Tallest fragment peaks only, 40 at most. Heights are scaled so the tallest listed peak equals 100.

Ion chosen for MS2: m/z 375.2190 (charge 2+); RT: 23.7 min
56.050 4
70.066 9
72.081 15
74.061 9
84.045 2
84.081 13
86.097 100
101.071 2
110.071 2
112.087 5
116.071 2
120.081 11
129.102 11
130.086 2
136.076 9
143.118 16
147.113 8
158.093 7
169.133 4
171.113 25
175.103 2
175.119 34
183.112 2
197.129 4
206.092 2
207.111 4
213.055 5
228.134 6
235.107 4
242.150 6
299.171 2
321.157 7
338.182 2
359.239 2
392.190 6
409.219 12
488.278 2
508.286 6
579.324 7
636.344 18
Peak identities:
72.081 → imm. V
86.097 → imm. L/I
112.087 → imm. R-17
136.076 → imm. Y
143.118 → a2
158.093 → y1-17
171.113 → b2
175.119 → y1
207.111 → AY-28 internal
228.134 → GAV internal
235.107 → AY internal
242.150 → b3
299.171 → GAVA internal
321.157 → y2-17
338.182 → y2
392.190 → y3-17
409.219 → y3
508.286 → y4
579.324 → y5
636.344 → y6
Proposed peptide: LGAVAYR - 0.99
Modifications: none
Elemental formula: C34H56N10O9
Calculated mass: 748.4232 Da
Precursor error: +0.4 ppm
Backbone bonds with an ion: 6 of 6
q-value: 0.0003
Measured neutral mass: 748.423 Da
Residues the ladder does not order: none

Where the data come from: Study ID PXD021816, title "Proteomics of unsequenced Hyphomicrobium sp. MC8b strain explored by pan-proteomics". The sample under study is from Hyphomicrobium sp. MC8b. Experimental condition: strain: MC8b; material: cells; medium: mineral minimal medium; time: exponential phase; genome: PRJEB40967. The proteins were cleaved with trypsin. The spectra were recorded on Q Exactive HF.